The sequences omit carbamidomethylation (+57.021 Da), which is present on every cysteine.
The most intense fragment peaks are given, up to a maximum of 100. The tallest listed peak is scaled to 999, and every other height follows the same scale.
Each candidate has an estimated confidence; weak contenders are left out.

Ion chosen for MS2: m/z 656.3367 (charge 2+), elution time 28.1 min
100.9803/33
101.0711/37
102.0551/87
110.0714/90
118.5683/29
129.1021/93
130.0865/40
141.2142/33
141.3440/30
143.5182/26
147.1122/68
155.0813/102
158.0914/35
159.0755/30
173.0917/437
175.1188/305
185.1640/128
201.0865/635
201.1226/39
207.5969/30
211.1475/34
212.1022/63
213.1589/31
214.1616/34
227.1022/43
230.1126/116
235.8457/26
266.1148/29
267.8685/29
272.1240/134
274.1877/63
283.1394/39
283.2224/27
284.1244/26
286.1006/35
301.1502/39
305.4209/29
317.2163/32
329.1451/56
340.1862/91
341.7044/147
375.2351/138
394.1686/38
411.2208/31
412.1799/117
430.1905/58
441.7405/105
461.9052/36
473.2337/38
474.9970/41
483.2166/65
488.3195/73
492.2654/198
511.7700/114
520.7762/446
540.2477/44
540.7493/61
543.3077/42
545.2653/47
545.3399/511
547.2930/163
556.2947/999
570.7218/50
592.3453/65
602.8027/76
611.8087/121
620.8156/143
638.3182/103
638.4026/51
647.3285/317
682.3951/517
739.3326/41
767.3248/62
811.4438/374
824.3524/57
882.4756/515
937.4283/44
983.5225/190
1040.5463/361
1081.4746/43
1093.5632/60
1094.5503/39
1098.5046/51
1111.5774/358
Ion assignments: 175.12 -> y1; 274.19 -> y2; 375.24 -> y3; 488.32 -> y4; 545.34 -> y5; 682.40 -> y6; 341.70 -> y6^2; 811.44 -> y7; 882.48 -> y8; 441.74 -> y8^2; 983.52 -> y9; 492.27 -> y9^2; 1040.55 -> y10; 520.78 -> y10^2; 1111.58 -> y11; 556.29 -> y11^2; 620.82 -> y12^2; 201.09 -> b2; 272.12 -> b3; 329.15 -> b4; 430.19 -> b5; 767.32 -> b8; 824.35 -> b9; 937.43 -> b10; 158.09 -> y1-NH3; 511.77 -> y10-H2O^2; 1093.56 -> y11-H2O; 1094.55 -> y11-NH3; 547.29 -> y11-H2O^2; 611.81 -> y12-H2O^2; 412.18 -> b5-H2O; 483.22 -> b6-H2O; 173.09 -> a2; 301.15 -> a4; 739.33 -> a8; 647.33 -> p-H2O^2; 159.08 -> int GT; 201.12 -> int TV; 212.10 -> int AGT-H2O; 230.11 -> int AGT; 102.06 -> immonium E; 110.07 -> immonium H
Best candidate: AEAGTAEHGLTVR - 99%
Precursor mass error: +0.7 ppm | Share of listed intensity explained: 81% | Backbone bonds with an ion: 12 of 12 | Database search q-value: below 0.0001 | Measured neutral mass: 1310.659 Da | Order not fixed by the main ion series: none

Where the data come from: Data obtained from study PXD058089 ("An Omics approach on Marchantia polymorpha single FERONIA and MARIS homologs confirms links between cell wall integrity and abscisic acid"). The sample was prepared from Marchantia polymorpha. Experimental condition: run type: fraction series; material: thallus with rhizoids; pooled conditions: Tak-1, Tak-2, Mpfer-1, Mpmri-1; extract: strong cation exchange fractionation; fraction: SCX fraction 8. Digestion of the proteins employed trypsin. For these measurements the instrument was Q Exactive Plus and fragmentation was done by HCD.